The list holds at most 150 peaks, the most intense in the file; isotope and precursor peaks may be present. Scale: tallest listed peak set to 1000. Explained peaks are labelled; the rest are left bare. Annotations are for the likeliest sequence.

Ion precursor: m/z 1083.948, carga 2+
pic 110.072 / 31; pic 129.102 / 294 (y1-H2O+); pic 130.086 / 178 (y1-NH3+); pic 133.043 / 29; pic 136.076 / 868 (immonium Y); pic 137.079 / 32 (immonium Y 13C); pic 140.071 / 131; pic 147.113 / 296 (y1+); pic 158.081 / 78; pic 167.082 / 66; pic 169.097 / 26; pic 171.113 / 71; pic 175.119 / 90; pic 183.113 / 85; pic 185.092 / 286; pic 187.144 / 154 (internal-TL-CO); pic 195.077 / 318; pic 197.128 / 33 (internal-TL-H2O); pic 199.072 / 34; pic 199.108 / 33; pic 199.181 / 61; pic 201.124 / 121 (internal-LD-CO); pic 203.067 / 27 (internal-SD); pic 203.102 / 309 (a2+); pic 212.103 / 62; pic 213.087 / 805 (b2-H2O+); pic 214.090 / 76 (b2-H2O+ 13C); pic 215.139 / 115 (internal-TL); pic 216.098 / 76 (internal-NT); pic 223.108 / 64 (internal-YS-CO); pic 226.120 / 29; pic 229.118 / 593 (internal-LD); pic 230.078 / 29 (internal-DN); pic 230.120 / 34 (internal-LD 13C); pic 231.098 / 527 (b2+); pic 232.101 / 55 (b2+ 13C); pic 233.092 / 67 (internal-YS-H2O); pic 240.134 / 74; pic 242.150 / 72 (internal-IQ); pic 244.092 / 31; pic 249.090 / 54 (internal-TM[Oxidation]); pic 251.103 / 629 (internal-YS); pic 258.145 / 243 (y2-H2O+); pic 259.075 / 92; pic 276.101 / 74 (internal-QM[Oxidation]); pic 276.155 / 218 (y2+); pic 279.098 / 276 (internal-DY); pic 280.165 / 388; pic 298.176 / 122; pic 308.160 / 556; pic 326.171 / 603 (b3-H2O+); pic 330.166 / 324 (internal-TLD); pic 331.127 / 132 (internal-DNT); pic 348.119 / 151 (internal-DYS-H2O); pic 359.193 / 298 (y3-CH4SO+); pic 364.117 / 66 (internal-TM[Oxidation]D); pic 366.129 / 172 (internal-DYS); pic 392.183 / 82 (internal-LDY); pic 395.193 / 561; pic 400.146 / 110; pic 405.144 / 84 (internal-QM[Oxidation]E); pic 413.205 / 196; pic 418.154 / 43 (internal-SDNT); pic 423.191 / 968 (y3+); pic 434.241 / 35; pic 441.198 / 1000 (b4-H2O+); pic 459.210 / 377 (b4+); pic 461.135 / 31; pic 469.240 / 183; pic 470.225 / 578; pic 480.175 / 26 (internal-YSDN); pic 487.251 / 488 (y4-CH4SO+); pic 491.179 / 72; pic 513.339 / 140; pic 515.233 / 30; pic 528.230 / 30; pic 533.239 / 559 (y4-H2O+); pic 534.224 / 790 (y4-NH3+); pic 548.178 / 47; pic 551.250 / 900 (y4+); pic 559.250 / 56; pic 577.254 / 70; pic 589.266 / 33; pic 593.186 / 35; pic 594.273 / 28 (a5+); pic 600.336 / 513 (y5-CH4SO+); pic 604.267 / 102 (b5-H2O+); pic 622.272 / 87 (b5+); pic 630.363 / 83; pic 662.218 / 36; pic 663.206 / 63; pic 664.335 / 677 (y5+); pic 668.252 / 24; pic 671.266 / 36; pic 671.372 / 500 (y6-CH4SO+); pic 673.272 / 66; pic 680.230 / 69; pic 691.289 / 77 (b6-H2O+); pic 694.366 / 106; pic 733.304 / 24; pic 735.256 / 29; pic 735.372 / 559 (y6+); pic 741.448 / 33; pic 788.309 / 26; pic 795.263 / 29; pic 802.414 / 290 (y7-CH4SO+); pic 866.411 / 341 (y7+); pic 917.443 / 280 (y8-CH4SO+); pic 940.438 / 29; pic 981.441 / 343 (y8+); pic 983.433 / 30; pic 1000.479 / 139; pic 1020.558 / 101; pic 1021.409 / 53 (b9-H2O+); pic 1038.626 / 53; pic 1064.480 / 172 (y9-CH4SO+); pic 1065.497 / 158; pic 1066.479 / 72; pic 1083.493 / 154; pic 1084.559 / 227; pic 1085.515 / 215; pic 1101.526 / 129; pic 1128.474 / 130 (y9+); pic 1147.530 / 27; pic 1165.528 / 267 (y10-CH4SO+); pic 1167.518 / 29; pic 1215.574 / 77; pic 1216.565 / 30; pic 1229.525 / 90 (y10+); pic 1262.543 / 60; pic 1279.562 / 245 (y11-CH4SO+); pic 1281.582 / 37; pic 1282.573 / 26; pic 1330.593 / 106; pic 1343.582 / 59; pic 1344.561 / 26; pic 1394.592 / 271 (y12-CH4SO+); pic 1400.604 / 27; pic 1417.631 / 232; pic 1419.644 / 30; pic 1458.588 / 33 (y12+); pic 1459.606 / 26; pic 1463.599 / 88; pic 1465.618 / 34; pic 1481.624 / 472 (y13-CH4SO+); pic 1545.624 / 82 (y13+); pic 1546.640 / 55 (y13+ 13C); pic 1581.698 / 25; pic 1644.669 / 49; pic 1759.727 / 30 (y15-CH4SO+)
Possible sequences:
* ETLDYSDNTM[Oxidation]DMAIQM[Oxidation]EK, 99%
Mods: oxidation on M10 and oxidation on M16
Share of listed intensity explained: 71%
Backbone bonds with an ion: 14 of 17
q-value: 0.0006

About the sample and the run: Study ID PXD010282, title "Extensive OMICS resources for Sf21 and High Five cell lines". Species listed for the study: Spodoptera frugiperda and Trichoplusia ni. Sample conditions: strain: Sf21; material: cells; extract: tryptic peptides, high pH reversed-phase prefractionated; method: MaxQuant Andromeda peak list, HCD FTMS. The digestion used trypsin. Fragment peaks have been charge-reduced to 1+ wherever their charge could be determined.